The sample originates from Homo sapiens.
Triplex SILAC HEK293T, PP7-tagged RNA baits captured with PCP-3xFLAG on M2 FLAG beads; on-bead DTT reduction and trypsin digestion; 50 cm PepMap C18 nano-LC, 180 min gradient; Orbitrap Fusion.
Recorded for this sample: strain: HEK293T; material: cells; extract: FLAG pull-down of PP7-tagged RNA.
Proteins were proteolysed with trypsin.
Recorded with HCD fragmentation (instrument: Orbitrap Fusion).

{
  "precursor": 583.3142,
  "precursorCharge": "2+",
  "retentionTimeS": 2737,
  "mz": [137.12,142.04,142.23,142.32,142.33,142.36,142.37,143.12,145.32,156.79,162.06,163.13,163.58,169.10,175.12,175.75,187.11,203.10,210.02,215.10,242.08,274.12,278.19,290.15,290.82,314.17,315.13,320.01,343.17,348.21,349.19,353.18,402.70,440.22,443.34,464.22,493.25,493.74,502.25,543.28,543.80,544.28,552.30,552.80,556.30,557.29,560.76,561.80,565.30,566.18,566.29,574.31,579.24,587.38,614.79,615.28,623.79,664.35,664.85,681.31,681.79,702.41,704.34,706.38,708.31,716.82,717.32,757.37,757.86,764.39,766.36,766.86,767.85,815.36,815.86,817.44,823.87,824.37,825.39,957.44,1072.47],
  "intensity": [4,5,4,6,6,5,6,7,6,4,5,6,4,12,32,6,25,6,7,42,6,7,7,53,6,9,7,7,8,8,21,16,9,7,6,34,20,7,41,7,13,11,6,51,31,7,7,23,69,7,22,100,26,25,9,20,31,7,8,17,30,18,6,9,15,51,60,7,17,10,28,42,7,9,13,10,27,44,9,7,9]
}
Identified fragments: y(1)-H2O 163.13, y(2) 278.19, b(3) 349.19, b(4) 464.22, b(8)++ 493.25, y(8)-NH3++ 493.74, y(8)++ 502.25, precursor-H2O++ 574.31, b(5) 579.24, y(4) 587.38, y(5) 702.41, y(6) 817.44
Best match: R[Label:13C(6)]ADDDR[Label:13C(6)]FPR[Label:13C(6)] [secure, 99%]
PTMs: a heavy SILAC label on R1, a heavy SILAC label on R6 and a heavy SILAC label on R9
Monoisotopic mass: 1164.6134 Da
Share of listed intensity explained: 22%
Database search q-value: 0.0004
Observed mass: 1164.614 Da